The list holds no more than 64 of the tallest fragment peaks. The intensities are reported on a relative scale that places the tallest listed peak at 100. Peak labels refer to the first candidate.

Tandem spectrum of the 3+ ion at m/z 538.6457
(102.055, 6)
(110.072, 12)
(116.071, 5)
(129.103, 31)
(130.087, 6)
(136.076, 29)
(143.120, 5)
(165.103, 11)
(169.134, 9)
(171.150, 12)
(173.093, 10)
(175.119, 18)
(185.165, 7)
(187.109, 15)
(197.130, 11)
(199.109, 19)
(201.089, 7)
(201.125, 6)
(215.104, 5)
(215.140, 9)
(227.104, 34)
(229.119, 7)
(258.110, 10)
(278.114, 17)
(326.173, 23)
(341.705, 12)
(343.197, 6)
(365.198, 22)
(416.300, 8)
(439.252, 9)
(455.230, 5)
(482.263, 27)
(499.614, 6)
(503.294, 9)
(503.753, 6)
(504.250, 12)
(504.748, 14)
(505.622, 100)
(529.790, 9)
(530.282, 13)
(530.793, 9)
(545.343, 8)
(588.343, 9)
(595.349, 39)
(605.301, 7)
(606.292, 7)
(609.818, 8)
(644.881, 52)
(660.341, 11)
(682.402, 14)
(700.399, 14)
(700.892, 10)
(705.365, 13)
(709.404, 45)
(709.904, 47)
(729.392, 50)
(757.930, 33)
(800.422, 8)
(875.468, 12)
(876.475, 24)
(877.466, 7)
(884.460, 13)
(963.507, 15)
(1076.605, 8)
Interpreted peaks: 175.12: y1, 416.30: y3, 545.34: y4, 682.40: y5, 341.71: y5++, 876.48: y7, 963.51: y8, 482.26: y8++, 1076.61: y9, 595.35: y10++, 644.88: y11++, 709.40: y12++, 757.93: y13++, 505.62: y13+++, 197.13: b2, 326.17: b3, 700.40: y12-H2O++, 700.89: y12-NH3++, 169.13: a2, 102.06: Imm-E, 110.07: Imm-H, 709.90: y12++ isotope
First choice: VPEVLLSGHHEKIR 0.99
Modifications: none | Theoretical neutral mass: 1612.9049 Da | Cleavages seen: 11 of 13 | Precursor neutral mass: 1612.915 Da | Residues whose order the peaks leave open: G8-H9, K12-I13

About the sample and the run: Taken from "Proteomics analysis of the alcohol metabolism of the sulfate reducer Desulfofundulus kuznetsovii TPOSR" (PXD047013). The sample is from Desulfofundulus sp. TPOSR. Recorded for this sample: strain: TPOSR (DSM 110707); genome: GCF_011393055.1; material: cells; treatment: lactate (20 mM) as electron donor; time: mid-exponential phase. The digesting enzyme was trypsin. Spectra were recorded on Orbitrap Exploris 480 using HCD fragmentation.